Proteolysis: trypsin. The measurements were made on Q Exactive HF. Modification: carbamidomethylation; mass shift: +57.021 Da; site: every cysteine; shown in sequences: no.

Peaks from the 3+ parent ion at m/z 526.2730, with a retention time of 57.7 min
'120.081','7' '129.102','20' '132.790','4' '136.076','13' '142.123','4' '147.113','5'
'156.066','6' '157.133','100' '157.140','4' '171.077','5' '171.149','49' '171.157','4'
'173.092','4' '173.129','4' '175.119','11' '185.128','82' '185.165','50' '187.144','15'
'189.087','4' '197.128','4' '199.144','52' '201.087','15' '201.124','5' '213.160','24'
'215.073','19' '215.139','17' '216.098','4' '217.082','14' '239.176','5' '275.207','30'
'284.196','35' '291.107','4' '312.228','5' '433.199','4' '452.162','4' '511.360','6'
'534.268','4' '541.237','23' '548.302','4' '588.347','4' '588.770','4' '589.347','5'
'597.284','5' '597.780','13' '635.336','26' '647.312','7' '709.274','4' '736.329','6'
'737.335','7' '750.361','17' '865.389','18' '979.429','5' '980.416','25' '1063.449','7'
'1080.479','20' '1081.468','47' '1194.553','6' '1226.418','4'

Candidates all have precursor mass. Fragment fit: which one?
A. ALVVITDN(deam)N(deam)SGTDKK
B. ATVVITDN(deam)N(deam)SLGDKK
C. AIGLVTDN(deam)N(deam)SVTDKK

A - ALVVITDN(deam)N(deam)SGTDKK.

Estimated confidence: confident
Peaks accounted for: y1-H2O = 129.102 | y1 = 147.113 | a2 = 157.133 | int(VV-CO) = 171.149 | b2 = 185.128 | int(LV-CO) = 185.165 | int(IT-CO) = 187.144 | int(TD-CO) = 189.087 | int(IT-H2O) = 197.128 | int(VV) = 199.144 | int(LV) = 213.160 | int(IT) = 215.139 | int(TD) = 217.082 | y2 = 275.207 | b3 = 284.196 | int(LVV) = 312.228 | y8++ = 433.199 | y10++ = 541.237 | y5 = 548.302 | y11-H2O++ = 588.770 | y11++ = 597.780 | y6 = 635.336 | y12++ = 647.312 | y7 = 750.361 | y8 = 865.389 | y9 = 980.416 | y10-H2O = 1063.449 | y10 = 1081.468 | y11 = 1194.553